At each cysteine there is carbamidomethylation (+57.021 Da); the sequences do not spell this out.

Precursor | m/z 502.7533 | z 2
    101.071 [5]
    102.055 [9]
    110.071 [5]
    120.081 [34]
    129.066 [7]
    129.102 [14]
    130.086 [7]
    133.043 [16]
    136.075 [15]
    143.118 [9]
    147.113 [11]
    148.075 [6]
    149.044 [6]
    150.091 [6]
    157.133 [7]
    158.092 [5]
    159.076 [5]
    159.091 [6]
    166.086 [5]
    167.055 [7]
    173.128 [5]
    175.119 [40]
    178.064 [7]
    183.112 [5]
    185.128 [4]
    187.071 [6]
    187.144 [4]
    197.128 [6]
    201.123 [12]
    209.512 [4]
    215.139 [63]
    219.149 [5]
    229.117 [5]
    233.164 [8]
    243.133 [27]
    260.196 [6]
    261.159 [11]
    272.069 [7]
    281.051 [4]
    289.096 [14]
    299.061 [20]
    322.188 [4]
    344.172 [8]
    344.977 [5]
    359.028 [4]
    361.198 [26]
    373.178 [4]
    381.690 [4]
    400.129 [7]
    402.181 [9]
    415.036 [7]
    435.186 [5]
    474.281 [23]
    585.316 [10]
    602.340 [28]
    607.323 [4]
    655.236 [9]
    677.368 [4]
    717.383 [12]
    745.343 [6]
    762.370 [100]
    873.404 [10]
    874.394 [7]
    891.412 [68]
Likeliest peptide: IECQLWR - 99%
Modified residues: only the fixed ones
Chemical formula: C44H69N13O12S
Monoisotopic mass: 1003.4909 Da
Bonds covered: 6 of 6
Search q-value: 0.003
Specificity: one end was not made by the enzyme
Order taken from the database: none
Annotation: imm. Q = 101.071 | imm. E = 102.055 | imm. C(cam) = 133.043 | y1-NH3 = 158.092 | imm. W = 159.091 | y1 = 175.119 | a2 = 215.139 | b2 = 243.133 | internal CQ = 289.096 | y2-NH3 = 344.172 | y2 = 361.198 | y5-NH3^2+ = 373.178 | y5^2+ = 381.690 | internal CQL = 402.181 | y3 = 474.281 | y4-NH3 = 585.316 | y4 = 602.340 | y5-NH3 = 745.343 | y5 = 762.370 | y6-H2O = 873.404 | y6-NH3 = 874.394 | y6 = 891.412

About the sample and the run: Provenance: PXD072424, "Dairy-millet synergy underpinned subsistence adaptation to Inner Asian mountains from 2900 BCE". Sampled organism(s): Homo sapiens. Digested with trypsin. Which instrument? Q Exactive HF.